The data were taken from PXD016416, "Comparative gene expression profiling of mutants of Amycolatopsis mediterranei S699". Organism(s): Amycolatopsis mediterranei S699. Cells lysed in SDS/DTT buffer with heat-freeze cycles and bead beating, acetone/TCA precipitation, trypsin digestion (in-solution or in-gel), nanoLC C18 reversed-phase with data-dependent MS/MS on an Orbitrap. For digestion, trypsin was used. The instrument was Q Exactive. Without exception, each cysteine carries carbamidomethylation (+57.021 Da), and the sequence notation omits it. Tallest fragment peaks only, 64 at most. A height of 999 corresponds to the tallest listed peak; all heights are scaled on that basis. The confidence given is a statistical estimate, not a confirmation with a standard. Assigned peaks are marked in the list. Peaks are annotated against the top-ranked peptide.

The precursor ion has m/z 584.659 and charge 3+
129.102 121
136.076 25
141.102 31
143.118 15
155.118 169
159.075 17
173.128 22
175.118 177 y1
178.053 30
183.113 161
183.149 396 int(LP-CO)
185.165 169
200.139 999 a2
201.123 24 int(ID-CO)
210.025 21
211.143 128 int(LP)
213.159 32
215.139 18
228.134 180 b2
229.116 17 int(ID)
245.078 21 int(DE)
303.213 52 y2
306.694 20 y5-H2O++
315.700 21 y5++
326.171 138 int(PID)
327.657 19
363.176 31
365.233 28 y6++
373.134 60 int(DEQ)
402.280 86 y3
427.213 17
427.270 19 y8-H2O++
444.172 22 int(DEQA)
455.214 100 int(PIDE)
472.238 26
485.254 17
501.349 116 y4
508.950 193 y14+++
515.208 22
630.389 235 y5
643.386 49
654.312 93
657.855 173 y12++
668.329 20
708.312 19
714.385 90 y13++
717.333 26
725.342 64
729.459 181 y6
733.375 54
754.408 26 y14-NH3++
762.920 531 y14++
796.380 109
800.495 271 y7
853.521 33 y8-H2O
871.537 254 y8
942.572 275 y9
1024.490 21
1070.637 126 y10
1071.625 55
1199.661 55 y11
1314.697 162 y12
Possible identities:
1. NLPIDEQAAAVEVVKR (high, 99%)
Formula: C76H130N22O25
Intensity explained: 78%
Species: Amycolatopsis mediterranei
Stretches of unproven order: N1-L2